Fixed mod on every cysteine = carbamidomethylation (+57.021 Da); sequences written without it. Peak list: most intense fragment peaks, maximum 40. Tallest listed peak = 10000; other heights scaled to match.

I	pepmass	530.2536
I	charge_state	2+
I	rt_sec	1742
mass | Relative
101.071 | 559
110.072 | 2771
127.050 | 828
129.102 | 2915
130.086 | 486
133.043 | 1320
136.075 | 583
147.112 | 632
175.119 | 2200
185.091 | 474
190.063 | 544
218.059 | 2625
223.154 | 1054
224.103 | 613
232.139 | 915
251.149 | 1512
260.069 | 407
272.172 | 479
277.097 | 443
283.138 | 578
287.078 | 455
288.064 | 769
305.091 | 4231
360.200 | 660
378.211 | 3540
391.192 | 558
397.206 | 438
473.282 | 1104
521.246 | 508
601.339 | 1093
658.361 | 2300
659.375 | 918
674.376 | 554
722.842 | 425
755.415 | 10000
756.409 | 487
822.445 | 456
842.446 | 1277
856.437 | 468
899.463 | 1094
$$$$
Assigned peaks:
* 175.119 = y1 +R
* 232.139 = y2 +G
* 360.200 = y3 +Q
* 473.282 = y4 +L
* 601.339 = y5 +Q
* 658.361 = y6 +G
* 755.415 = y7 +P
* 378.211 = y7^2+
* 842.446 = y8 +S
* 899.463 = y9 +G
* 218.059 = b2 +CG
* 305.091 = b3 +S
* 287.078 = b3-H2O
* 133.043 = a1
* 190.063 = a2
* 277.097 = a3
* 521.246 = precursor-H2O^2+
* 185.091 = int(SP)
* 283.138 = int(PGQ)
* 101.071 = imm(Q)
Putative peptide: CGSPGQLQGR (confidence 0.99)
Modified residues: only the fixed ones
Intensity explained: 67%
Bond coverage: 9 of 9
Observed mass: 1058.493 Da
Order not shown by the fragments: none

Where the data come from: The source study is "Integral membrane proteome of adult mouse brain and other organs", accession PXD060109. The sample was obtained from Mus musculus. Conditions of this sample: genotype: wild type; material: spleen; extract: integral membrane fraction (carbonate-extracted); time: adult. Proteins were proteolysed with trypsin.